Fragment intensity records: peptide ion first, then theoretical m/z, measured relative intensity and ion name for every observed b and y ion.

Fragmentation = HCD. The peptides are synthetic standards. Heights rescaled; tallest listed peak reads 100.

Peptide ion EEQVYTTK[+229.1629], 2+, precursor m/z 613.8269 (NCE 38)
259.092 (9%) b2, 376.276 (33%) y1, 387.151 (31%) b3, 477.323 (43%) y2, 486.219 (5%) b4, 578.371 (72%) y3, 741.434 (100%) y4, 840.503 (21%) y5

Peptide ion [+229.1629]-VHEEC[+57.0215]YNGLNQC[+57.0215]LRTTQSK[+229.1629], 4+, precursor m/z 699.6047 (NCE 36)
233.652 (19%) b2^2, 298.174 (42%) b3^2, 329.239 (23%) b1, 362.695 (85%) b4^2, 376.276 (19%) y1, 442.710 (76%) b5^2, 463.308 (16%) y2, 466.298 (54%) b2
475.285 (7%) y6^2, 524.242 (10%) b6^2, 531.827 (10%) y7^2, 581.263 (3%) b7^2, 591.366 (8%) y3, 595.340 (27%) b3, 611.842 (25%) y8^2, 675.872 (40%) y9^2
691.345 (7%) y15^3, 692.414 (7%) y4, 724.383 (63%) b4, 732.893 (81%) y10^2, 789.435 (27%) y11^2, 817.946 (100%) y12^2, 874.967 (14%) y13^2, 884.413 (26%) b5
956.499 (8%) y14^2, 1047.477 (10%) b6

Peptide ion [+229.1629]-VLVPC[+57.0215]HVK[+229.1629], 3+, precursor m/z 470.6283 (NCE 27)
306.705 (53%) y3^2, 329.239 (5%) b1, 376.276 (100%) y1, 386.720 (6%) y4^2, 435.247 (59%) y5^2, 442.323 (26%) b2, 468.270 (72%) b6^2, 475.344 (100%) y2
484.781 (2%) y6^2, 517.805 (22%) b7^2, 541.391 (98%) b3, 612.403 (36%) y3, 638.444 (1%) b4, 772.434 (6%) y4, 798.474 (42%) b5, 869.486 (6%) y5

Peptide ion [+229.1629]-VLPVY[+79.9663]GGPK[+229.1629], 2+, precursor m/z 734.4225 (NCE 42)
329.239 (100%) b1, 376.276 (16%) y1, 442.323 (49%) b2, 473.328 (26%) y2, 513.765 (5%) y7^2, 530.350 (12%) y3, 539.375 (3%) b3, 587.371 (23%) y4
638.444 (5%) b4, 830.401 (13%) y5, 881.474 (2%) b5, 929.469 (4%) y6, 938.495 (1%) b6, 1026.522 (16%) y7, 1139.606 (4%) y8

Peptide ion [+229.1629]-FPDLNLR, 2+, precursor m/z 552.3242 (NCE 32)
175.119 (26%) y1, 288.203 (4%) y2, 364.208 (2%) y6^2, 377.239 (46%) b1, 402.246 (2%) y3, 515.330 (100%) y4, 589.318 (95%) b3, 630.357 (4%) y5
702.402 (20%) b4, 727.410 (80%) y6, 816.445 (47%) b5, 929.529 (18%) b6

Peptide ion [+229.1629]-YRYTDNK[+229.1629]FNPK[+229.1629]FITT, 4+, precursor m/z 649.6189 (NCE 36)
120.066 (15%) y1, 221.113 (27%) y2, 275.171 (15%) b2^2, 393.234 (6%) b1, 407.226 (3%) b4^2, 464.740 (100%) b5^2, 467.263 (9%) b7^3, 516.285 (12%) b8^3
521.761 (3%) b6^2, 554.300 (61%) b9^3, 586.651 (6%) b10^3, 700.390 (21%) b7^2, 705.737 (24%) b11^3, 754.759 (24%) b12^3, 773.925 (6%) b8^2, 792.454 (12%) b13^3
813.446 (24%) b4, 830.946 (15%) b9^2, 834.498 (12%) y10^2, 928.473 (9%) b5, 935.576 (12%) y6, 1049.619 (3%) y7

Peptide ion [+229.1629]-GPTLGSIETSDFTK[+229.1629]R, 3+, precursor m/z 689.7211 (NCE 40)
175.119 (57%) y1, 266.692 (5%) y2^2, 287.192 (46%) b1, 317.216 (5%) y3^2, 384.244 (5%) b2, 390.750 (100%) y4^2, 448.264 (6%) y5^2, 485.292 (50%) b3
491.780 (5%) y6^2, 532.377 (4%) y2, 542.303 (24%) y7^2, 598.376 (30%) b4, 606.825 (6%) y8^2, 633.424 (5%) y3, 655.398 (45%) b5, 663.367 (5%) y9^2
706.883 (4%) y10^2, 735.393 (12%) y11^2, 742.430 (67%) b6, 780.493 (31%) y4, 791.936 (9%) y12^2, 842.459 (4%) y13^2, 855.514 (14%) b7, 890.986 (9%) y14^2
895.520 (6%) y5, 947.022 (9%) b14^2, 982.552 (9%) y6, 984.556 (14%) b8, 1083.600 (14%) y7, 1085.604 (4%) b9, 1172.636 (1%) b10, 1212.642 (15%) y8
1287.663 (11%) b11, 1325.726 (6%) y9, 1412.758 (5%) y10, 1434.731 (2%) b12, 1469.780 (16%) y11, 1582.864 (4%) y12, 1683.911 (3%) y13

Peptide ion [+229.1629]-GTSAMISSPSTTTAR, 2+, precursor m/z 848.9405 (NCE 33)
175.119 (80%) y1, 287.192 (40%) b1, 388.239 (40%) b2, 475.271 (40%) b3, 546.308 (60%) b4, 677.349 (100%) b5, 733.384 (40%) y7, 790.433 (80%) b6
820.416 (40%) y8, 877.465 (40%) b7, 907.448 (80%) y9, 964.497 (60%) b8, 1020.532 (40%) y10, 1151.573 (40%) y11

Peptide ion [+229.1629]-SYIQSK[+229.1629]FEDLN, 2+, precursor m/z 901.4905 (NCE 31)
317.202 (7%) b1, 480.266 (7%) b2, 583.353 (9%) b6^2, 593.350 (8%) b3, 656.887 (5%) b7^2, 721.408 (22%) b4, 778.922 (100%) b9^2, 808.440 (3%) b5
835.464 (29%) b10^2, 1081.573 (3%) y7, 1209.631 (4%) y8, 1322.715 (2%) y9

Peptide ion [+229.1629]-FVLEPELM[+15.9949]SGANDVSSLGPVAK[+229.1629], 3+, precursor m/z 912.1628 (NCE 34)
322.221 (8%) y4^2, 350.731 (1%) y5^2, 376.276 (23%) y1, 377.239 (5%) b1, 407.273 (1%) y6^2, 447.313 (30%) y2, 476.307 (11%) b2, 546.381 (4%) y3
589.391 (16%) b3, 643.434 (61%) y4, 700.456 (100%) y5, 718.434 (73%) b4, 813.540 (14%) y6, 900.572 (16%) y7, 944.529 (30%) b6, 987.604 (30%) y8
1057.613 (24%) b7, 1086.672 (4%) y9, 1201.699 (2%) y10, 1204.649 (14%) b8, 1291.681 (4%) b9, 1315.742 (2%) y11, 1348.702 (3%) b10, 1419.739 (4%) b11
1648.809 (1%) b13